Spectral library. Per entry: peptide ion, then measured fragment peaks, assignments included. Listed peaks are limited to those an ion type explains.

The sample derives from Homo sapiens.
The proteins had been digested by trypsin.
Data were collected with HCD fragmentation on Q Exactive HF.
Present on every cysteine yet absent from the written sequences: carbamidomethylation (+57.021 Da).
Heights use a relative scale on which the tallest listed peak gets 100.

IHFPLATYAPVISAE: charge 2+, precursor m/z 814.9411
```
(110.072) 34 [H immonium]
(120.081) 76 [F immonium]
(130.050) 16 [y1-H2O]
(136.076) 100 [Y immonium]
(148.061) 67 [y1]
(219.098) 45 [y2]
(251.151) 35 [b2]
(282.181) 12 [int. PLA]
(306.127) 16 [y3]
(310.212) 23 [int. PVI]
(380.203) 12 [b3-H2O]
(398.218) 49 [b3]
(463.248) 12 [b8-H2O^2]
(507.773) 16 [b9^2]
(615.334) 19 [y6]
(617.333) 19 [int. PLATYA]
(679.390) 12 [b6]
(762.438) 14 [b7-H2O]
(943.502) 24 [b8]
(1014.544) 91 [b9]
(1210.658) 24 [b11]
```
Confidence: high

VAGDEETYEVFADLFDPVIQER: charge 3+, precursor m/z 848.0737
```
(120.081) 48 [F immonium]
(136.076) 5 [Y immonium]
(143.118) 2 [a2]
(169.133) 5 [int. PV-CO]
(171.113) 3 [b2]
(175.119) 10 [y1]
(191.118) 2 [int. FA-CO]
(197.129) 5 [int. PV]
(201.123) 6 [int. EV-CO]
(213.087) 3 [int. DP]
(219.113) 5 [int. FA]
(219.149) 2 [int. VF-CO]
(229.118) 4 [int. EV]
(242.150) 4 [int. IQ]
(247.144) 3 [int. VF]
(293.112) 2 [int. YE]
(300.156) 2 [int. ADL]
(304.161) 4 [y2]
(312.156) 2 [int. DPV]
(334.139) 15 [int. FAD]
(371.218) 9 [y6^2]
(376.189) 3 [int. EVF]
(415.193) 2 [y3-NH3]
(432.220) 10 [y3]
(447.225) 2 [int. EVFA]
(545.305) 13 [y4]
(601.246) 3 [b6]
(644.372) 6 [y5]
(684.284) 4 [b7-H2O]
(702.287) 2 [b7]
(724.404) 3 [y6-NH3]
(741.425) 100 [y6]
(856.452) 30 [y7]
(865.352) 5 [b8]
(976.384) 5 [b9-H2O]
(994.398) 18 [b9]
(1003.520) 31 [y8]
(1075.451) 4 [b10-H2O]
(1093.464) 14 [b10]
(1116.604) 3 [y9]
(1231.632) 7 [y10]
(1302.679) 3 [y11]
(1426.602) 2 [b13]
```
Confidence: high

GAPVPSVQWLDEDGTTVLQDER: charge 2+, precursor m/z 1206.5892
```
(157.097) 7 [int. PS-CO]
(167.082) 14 [int. PS-H2O]
(169.134) 85 [int. PV-CO]
(175.119) 30 [y1]
(185.092) 19 [int. PS]
(197.129) 26 [int. PV]
(226.119) 100 [b3]
(228.135) 9 [int. VQ]
(266.150) 30 [int. VPS-H2O]
(284.161) 17 [int. VPS]
(297.192) 32 [a4]
(304.162) 62 [y2]
(325.187) 21 [b4]
(412.219) 56 [int. PSVQ]
(419.188) 20 [y3]
(428.230) 7 [int. QWL]
(509.274) 6 [b6]
(547.247) 26 [y4]
(590.331) 8 [b7-H2O]
(598.299) 21 [int. PSVQW]
(608.342) 16 [b7]
(660.331) 50 [y5]
(711.381) 14 [int. PSVQWL]
(736.400) 7 [b8]
(759.403) 14 [y6]
(860.450) 19 [y7]
(961.491) 8 [y8]
(1018.516) 74 [y9]
(1035.501) 7 [y18-H2O^2]
(1035.986) 11 [y18-NH3^2]
(1044.496) 27 [y18^2]
(1044.996) 42 [y18^2 isotope]
(1133.545) 32 [y10]
(1262.585) 38 [y11]
(1377.614) 58 [y12]
(1490.700) 45 [y13]
(1676.774) 40 [y14]
(2088.005) 27 [y18]
```
Confidence: high